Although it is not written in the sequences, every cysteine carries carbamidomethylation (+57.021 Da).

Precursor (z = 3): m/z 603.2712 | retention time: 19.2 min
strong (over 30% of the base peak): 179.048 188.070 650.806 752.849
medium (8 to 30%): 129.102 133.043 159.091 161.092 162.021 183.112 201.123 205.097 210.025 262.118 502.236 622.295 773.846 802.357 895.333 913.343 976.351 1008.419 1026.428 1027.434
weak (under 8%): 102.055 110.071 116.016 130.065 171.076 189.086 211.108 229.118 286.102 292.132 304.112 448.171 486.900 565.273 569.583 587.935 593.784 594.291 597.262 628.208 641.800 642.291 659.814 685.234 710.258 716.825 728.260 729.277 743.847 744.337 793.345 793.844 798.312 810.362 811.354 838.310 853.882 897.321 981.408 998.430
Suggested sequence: TSDPRKQCSKEDGGGW
How sure: 90%
Monoisotopic mass: 1806.7955 Da
Mass error: -2.1 ppm
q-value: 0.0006
Species: Homo sapiens
Measured neutral mass: 1806.792 Da
Assignments:
imm. E: 102.055
imm. C(cam): 133.043
imm. W: 159.091
a2: 161.092
b2-H2O: 171.076
b2: 189.086
y1: 205.097
y2: 262.118
b3-H2O: 286.102
b3: 304.112
y13+++: 502.236
y15+++: 569.583
prec-H2O+++: 597.262
b12++: 716.825
y13-H2O++: 743.847
y13-NH3++: 744.337
y13++: 752.849
b14++: 773.846
b15-H2O++: 793.345
b15-NH3++: 793.844
b15++: 802.357
y14++: 810.362
y15++: 853.882

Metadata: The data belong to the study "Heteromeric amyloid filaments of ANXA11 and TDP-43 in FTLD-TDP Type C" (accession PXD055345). Species sampled: Homo sapiens. Experimental condition: material: prefrontal cortex, sarkosyl-insoluble filament extract; clinical group: FTLD-TDP type C; extract: sarkosyl-insoluble, chymotrypsin digest; fraction: 1. The peptides result from digestion with chymotrypsin. Instrument: Q Exactive Plus, HCD.